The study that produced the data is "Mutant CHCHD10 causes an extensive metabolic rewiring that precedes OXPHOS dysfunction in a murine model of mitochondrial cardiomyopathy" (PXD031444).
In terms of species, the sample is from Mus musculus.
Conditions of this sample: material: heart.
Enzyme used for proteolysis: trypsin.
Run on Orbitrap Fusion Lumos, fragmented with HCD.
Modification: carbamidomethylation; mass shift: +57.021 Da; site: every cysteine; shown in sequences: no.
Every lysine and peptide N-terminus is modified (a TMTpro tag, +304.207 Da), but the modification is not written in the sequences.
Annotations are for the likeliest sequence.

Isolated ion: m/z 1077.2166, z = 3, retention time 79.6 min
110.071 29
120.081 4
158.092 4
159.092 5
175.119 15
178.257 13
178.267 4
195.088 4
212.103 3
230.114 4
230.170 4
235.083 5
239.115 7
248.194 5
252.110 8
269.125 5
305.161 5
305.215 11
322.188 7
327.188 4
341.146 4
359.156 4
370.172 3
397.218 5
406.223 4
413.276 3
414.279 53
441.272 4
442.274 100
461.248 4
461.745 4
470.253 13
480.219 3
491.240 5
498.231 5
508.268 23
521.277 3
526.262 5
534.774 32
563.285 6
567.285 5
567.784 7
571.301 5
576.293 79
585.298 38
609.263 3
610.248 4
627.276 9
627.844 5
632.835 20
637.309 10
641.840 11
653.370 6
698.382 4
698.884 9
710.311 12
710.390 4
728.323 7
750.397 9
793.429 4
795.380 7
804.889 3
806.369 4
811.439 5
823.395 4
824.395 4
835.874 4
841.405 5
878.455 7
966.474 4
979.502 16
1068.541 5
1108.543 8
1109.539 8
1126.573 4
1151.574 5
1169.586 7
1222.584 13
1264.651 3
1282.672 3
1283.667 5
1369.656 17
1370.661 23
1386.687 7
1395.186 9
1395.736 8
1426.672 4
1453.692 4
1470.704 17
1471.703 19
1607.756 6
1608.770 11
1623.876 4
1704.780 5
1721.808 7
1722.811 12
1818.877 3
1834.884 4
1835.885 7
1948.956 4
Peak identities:
- b1, 442.274
- b8-H2O^2+, 576.293
- a1, 414.279
- b8^2+, 585.298
- b7^2+, 534.774
- Imm-H, 110.071
- y3, 508.268
- y10 isotope, 1370.661
- b9-H2O^2+, 632.835
- y11 isotope, 1471.703
- y10, 1369.656
- y11, 1470.704
- y7, 979.502
- y1, 175.119
- y9, 1222.584
- b6^2+, 470.253
- y13 isotope, 1722.811
- b9^2+, 641.840
- y12 isotope, 1608.770
- tag ion, 305.215
- y4, 637.309
- int. PNGTQE, 627.276
- y5, 750.397
- int. NH, 252.110
- y8 isotope, 1109.539
- y8, 1108.543
- y2, 322.188
- y14 isotope, 1835.885
- b8, 1169.586
- y6, 878.455
- int. HT, 239.115
- y13, 1721.808
- y12-H2O^2+, 795.380
- y12, 1607.756
- b3, 653.370
- b7, 1068.541
- int. PNG, 269.125
- b8-H2O, 1151.574
- y2-NH3, 305.161
- Imm-W, 159.092
- b5-H2O^2+, 397.218
- b5, 811.439
- b7-NH3^2+, 526.262
- y3-NH3, 491.240
- y13-NH3, 1704.780
- int. PNGTQ, 498.231
- b3^2+, 327.188
- int. TQ, 230.114
- y14, 1834.884
- b10^2+, 698.382
- b6-H2O^2+ isotope, 461.745
- b4, 710.390
- int. TQE, 359.156
- int. TQE-H2O, 341.146
- b5^2+, 406.223
- b6-H2O^2+, 461.248
- Imm-F, 120.081
- b5-H2O, 793.429
- y1-NH3, 158.092
- int. PNGT, 370.172
- int. PN, 212.103
- b9-H2O, 1264.651
- b9, 1282.672
Top candidate: HPNGTQETILLNHTFNETQIEWFR - near certain, 99%
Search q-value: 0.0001
Observed mass: 3228.628 Da
Order taken from the database: P2-N3